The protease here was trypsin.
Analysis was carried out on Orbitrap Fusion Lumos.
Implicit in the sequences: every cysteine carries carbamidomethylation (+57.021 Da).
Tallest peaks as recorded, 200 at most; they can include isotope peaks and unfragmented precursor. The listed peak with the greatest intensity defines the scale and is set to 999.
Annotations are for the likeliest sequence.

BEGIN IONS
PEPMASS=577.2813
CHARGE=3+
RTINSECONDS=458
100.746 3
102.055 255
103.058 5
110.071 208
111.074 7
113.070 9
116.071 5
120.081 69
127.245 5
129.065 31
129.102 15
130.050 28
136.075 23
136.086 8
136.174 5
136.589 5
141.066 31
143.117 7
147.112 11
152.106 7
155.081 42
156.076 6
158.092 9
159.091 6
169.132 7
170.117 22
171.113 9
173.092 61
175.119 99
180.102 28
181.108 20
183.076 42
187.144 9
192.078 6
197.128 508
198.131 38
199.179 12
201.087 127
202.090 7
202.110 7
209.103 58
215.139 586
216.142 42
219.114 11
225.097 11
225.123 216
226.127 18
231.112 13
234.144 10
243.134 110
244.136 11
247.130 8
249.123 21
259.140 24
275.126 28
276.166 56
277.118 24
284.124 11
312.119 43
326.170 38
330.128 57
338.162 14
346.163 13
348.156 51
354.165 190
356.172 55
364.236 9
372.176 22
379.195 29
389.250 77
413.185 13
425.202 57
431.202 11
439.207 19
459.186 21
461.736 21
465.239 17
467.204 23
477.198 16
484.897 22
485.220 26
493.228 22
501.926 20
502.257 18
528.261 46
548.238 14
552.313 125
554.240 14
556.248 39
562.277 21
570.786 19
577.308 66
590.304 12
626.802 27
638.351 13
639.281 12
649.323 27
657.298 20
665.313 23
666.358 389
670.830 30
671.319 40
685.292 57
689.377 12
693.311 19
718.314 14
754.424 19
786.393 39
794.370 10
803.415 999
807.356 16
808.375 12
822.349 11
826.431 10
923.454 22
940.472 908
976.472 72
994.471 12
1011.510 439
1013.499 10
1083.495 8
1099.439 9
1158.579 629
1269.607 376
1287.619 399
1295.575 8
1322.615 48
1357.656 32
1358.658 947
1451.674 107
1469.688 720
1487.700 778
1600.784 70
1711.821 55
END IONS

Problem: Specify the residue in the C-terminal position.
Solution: That is arginine (R).

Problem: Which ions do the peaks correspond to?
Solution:
y6	803.415
y11	1358.658
y7	940.472
y12	1487.700
y12-H2O	1469.688
y9	1158.579
a2	215.139
y8	1011.510
y10	1287.619
y5	666.358
y10-H2O	1269.607
a1	102.055
b2-H2O	225.123
imm. H	110.071
b3-H2O	354.165
EA internal	201.087
y4	552.313
b2	243.134
y1	175.119
y3	389.250
y13	1600.784
imm. F	120.081
EA-CO internal	173.092
AH internal	209.103
EAE internal	330.128
b4-H2O	425.202
y2	276.166
FAH internal	356.172
AEF internal	348.156
EAE-H2O internal	312.119
a2 isotope	216.142
EA-H2O internal	183.076
y11-NH3++	671.319
y6-NH3	786.393
y11-H2O++	670.830
HH internal	275.126
y5-NH3	649.323
y2-NH3	259.140
EF internal	277.118
imm. Y	136.075
y7-NH3	923.454
b3	372.176
FAHH internal	493.228
EF-CO internal	249.123
y7-H2O++	461.736
AH-CO internal	181.108
y9-H2O++	570.786
b2-H2O isotope	226.127
EAEF internal	477.198
b5-H2O	554.240
AHH internal	346.163
FA internal	219.114
b2 isotope	244.136
y1-NH3	158.092
HH-CO internal	247.130
EA internal isotope	202.090
imm. H isotope	111.074
a1 isotope	103.058

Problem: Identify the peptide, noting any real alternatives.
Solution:
  ELEAEFAHHNYLTR, 99%

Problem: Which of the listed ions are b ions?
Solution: b2 and b3.

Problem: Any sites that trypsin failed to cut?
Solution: Missed cleavages: none.

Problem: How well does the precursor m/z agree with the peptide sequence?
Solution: Theoretical m/z = 577.2813, thus error = +0.1 ppm.

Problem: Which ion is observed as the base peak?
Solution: At m/z 803.415: y6, corresponding to the last 6 residues (HNYLTR), charge 1+.